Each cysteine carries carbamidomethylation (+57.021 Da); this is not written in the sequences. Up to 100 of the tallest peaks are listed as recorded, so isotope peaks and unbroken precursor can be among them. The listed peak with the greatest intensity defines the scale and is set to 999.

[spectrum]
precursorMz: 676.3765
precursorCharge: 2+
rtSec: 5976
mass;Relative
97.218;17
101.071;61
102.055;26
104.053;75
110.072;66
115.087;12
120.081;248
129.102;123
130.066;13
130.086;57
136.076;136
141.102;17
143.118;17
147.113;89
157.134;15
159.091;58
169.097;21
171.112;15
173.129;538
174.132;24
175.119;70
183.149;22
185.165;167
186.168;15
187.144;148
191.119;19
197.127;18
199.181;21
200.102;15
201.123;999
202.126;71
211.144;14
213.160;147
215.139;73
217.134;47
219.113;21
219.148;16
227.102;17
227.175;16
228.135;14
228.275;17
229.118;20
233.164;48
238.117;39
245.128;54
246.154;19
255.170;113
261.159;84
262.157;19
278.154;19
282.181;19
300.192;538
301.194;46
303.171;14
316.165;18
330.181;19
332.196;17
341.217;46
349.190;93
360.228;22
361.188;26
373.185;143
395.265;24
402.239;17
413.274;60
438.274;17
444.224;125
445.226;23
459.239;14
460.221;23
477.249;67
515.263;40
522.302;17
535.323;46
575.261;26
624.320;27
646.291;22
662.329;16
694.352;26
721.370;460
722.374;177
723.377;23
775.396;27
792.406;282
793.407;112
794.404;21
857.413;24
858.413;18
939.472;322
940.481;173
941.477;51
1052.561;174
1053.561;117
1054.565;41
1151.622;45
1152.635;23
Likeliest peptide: SLVLFAPFQAMK (99%)
Modified residues: none
Molecular formula: C65H102N14O15S
Calculated monoisotopic mass: 1350.7370 Da
Precursor error: +1.1 ppm
Share of listed intensity explained: 82%
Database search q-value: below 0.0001
Protein: Conserved domain protein (MXAN_2797, Q1D8K9)
Location: 185-196
Organism: Myxococcus xanthus
Observed mass: 1350.738 Da
Stretches of unproven order: S1-L2
Annotation: 101.071: imm. Q, 104.053: imm. M, 120.081: imm. F, 129.102: y(1)-H2O, 130.086: y(1)-NH3, 141.102: int. AP-CO, 147.113: y(1), 169.097: int. AP, 173.129: a(2), 174.132: a(2) iso1, 185.165: int. LV-CO, 186.168: int. LV-CO iso1, 191.119: int. FA-CO, 200.102: int. QA, 201.123: b(2), 202.126: b(2) iso1, 213.160: int. LV, 217.134: int. PF-CO, 219.113: int. FA, 233.164: int. LF-CO, 245.128: int. PF, 261.159: int. LF, 278.154: y(2), 282.181: b(3)-H2O, 300.192: b(3), 301.194: b(3) iso1, 316.165: int. FAP, 332.196: int. LFA, 349.190: y(3), 360.228: int. VLF, 361.188: y(6)++, 373.185: int. PFQ, 395.265: b(4)-H2O, 413.274: b(4), 444.224: int. APFQ, 445.226: int. APFQ iso1, 459.239: y(4)-H2O, 460.221: y(4)-NH3, 477.249: y(4), 575.261: int. PFQAM, 624.320: y(5), 721.370: y(6), 722.374: y(6) iso1, 723.377: y(6) iso2, 792.406: y(7), 793.407: y(7) iso1, 794.404: y(7) iso2, 939.472: y(8), 940.481: y(8) iso1, 941.477: y(8) iso2, 1052.561: y(9), 1053.561: y(9) iso1, 1054.565: y(9) iso2, 1151.622: y(10), 1152.635: y(10) iso1

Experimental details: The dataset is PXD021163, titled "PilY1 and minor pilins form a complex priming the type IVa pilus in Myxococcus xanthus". Derived from Myxococcus xanthus DK 1622. The enzyme used for digestion was trypsin. Spectrometer: Q Exactive.